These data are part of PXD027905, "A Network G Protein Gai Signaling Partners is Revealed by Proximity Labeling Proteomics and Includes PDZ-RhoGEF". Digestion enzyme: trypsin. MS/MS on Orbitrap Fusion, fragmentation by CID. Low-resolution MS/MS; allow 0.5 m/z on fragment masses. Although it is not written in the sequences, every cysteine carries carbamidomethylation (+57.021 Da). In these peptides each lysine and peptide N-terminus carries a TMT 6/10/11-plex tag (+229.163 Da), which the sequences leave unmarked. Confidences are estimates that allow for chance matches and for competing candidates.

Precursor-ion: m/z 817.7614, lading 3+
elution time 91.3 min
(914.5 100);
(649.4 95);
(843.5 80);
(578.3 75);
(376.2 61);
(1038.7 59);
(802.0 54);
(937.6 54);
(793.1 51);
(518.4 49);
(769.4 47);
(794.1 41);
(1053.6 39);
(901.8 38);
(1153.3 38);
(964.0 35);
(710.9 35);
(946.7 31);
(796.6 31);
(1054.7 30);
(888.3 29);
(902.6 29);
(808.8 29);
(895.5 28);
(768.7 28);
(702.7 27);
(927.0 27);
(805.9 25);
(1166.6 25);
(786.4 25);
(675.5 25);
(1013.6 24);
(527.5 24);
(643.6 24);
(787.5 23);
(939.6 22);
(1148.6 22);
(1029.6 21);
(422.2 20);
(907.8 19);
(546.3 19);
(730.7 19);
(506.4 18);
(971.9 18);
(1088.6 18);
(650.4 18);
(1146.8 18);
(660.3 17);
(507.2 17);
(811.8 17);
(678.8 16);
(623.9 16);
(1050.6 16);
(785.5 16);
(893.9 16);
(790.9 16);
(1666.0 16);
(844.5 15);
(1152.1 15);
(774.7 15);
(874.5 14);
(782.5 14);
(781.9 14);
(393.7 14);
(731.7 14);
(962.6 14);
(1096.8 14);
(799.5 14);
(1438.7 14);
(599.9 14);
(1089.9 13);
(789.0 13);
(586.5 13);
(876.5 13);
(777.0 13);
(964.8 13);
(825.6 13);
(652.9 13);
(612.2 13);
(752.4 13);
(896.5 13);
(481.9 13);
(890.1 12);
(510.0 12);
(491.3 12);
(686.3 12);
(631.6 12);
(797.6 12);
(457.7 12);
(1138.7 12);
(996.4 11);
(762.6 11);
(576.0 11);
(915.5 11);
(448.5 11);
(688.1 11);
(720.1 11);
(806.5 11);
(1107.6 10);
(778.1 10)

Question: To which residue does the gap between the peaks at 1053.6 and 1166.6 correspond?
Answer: The gap amounts to 113.0; the matching residue is leucine or isoleucine (L/I) at residue mass 113.1.

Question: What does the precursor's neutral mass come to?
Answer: Result 2450.262 Da; calc: (m/z − 1.00728) × 3.

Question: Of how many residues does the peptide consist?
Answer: Peptide length = 20 residues.

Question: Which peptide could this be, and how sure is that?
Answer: LYCQTTGLGGSAVAGHASDK (prob. 99%)

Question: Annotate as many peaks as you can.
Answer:
mz,ion
376.2,y1
491.3,y2
578.3,y3
649.4,y4
786.4,y5
393.7,y5++
843.5,y6
422.2,y6++
914.5,y7
1013.6,y8
586.5,y10++
506.4,b2
895.5,b5
996.4,b6
1053.6,b7
1166.6,b8
1438.7,b12
769.4,b13++
1666.0,b15
901.8,b16++
937.6,b17++
1038.7,b19++
1148.6,b8-H2O
675.5,b11-H2O++
710.9,b12-H2O++
1029.6,b19-H2O++
720.1,b12++ or y14-NH3++
650.4,y4 M+1
844.5,y6 M+1
915.5,y7 M+1
1054.7,b7 M+1

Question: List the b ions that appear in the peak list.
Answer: b2, b5, b6, b7, b8, b12, b13, b15, b16, b17 and b19.